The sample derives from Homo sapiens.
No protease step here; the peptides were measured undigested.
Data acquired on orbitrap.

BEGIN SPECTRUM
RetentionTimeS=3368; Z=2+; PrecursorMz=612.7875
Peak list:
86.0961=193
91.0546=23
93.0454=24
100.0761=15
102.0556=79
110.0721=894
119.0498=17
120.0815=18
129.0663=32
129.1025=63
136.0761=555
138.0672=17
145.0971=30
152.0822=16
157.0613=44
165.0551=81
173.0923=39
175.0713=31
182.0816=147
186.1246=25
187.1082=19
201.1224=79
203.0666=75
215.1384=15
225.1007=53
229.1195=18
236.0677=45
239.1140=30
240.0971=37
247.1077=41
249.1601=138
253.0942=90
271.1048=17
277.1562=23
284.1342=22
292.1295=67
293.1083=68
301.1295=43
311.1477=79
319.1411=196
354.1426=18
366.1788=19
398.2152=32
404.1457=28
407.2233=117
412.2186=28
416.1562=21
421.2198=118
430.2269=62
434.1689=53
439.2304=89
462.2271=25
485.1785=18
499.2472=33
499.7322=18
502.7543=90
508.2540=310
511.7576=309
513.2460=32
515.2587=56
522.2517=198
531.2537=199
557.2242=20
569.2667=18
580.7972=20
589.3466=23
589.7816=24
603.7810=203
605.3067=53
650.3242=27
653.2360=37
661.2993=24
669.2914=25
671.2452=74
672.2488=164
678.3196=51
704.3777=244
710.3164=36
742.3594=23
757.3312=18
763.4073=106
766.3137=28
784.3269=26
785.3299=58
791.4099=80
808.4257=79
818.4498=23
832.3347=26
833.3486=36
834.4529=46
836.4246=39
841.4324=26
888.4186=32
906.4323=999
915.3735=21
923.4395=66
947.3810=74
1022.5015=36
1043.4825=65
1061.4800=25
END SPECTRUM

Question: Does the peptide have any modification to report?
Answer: No, nothing to report.

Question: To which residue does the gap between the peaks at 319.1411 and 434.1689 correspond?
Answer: The separation is 115.0278, consistent with aspartate (D) at residue mass 115.0269.

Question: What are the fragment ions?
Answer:
- 182.0816: y(1) +Y
- 319.1411: y(2) +H
- 434.1689: y(3) +D
- 710.3164: y(5) +YI
- 923.4395: y(7) +GR
- 462.2271: y(7)^2
- 1022.5015: y(8) +V
- 511.7576: y(8)^2
- 569.2667: y(9)^2 +D
- 203.0666: b(2) +SD
- 515.2587: b(5) +VGR
- 678.3196: b(6) +Y
- 791.4099: b(7) +I
- 906.4323: b(8) +D
- 1043.4825: b(9) +H
- 522.2517: b(9)^2
- 301.1295: y(2)-H2O
- 416.1562: y(3)-H2O
- 502.7543: y(8)-H2O^2
- 661.2993: b(6)-NH3
- 888.4186: b(8)-H2O
- 513.2460: b(9)-H2O^2
- 175.0713: a(2)
- 650.3242: a(6)
- 763.4073: a(7)
- 603.7810: precursor-H2O^2
- 201.1224: int. ID-CO
- 225.1007: int. DH-CO
- 229.1195: int. ID
- 249.1601: int. YI-CO
- 253.0942: int. DH
- 277.1562: int. YI
- 366.1788: int. IDH
- 86.0961: Imm-L/I
- 110.0721: Imm-H
- 136.0761: Imm-Y

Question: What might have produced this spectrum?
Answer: SDVGRYIDHY 99%

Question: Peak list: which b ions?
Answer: b2, b5, b6, b7, b8 and b9.

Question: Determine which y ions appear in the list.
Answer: y1, y2, y3, y5, y7, y8 and y9.